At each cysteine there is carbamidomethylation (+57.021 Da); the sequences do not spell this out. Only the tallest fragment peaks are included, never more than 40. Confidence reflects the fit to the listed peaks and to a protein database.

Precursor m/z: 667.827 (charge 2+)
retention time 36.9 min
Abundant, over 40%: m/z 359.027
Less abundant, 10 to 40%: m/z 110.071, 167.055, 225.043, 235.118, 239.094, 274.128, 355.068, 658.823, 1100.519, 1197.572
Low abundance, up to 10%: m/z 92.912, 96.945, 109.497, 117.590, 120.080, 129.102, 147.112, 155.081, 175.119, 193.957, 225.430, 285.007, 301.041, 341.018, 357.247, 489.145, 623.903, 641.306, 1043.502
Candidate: HPGTSTISMTFR
Reliability: probable, 90%
Molecular formula: C57H91N17O18S
Explained intensity: 44%
Backbone bonds with an ion: 5 of 11
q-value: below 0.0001
Protein match: DNA polymerase III subunit alpha (dnaE, A0A0K2GC83)
Neutral mass: 1333.639 Da
Explained peaks:
175.119 y1
641.306 y5
1043.502 y9
1100.519 y10
1197.572 y11
235.118 b2
274.128 b3-H2O
658.823 parent-H2O++
155.081 internal PG
110.071 Imm-H
120.080 Imm-F

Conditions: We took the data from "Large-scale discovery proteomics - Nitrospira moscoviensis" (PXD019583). The sample is from Nitrospira moscoviensis. Proteins were subjected to digestion with trypsin. Which instrument? Q Exactive.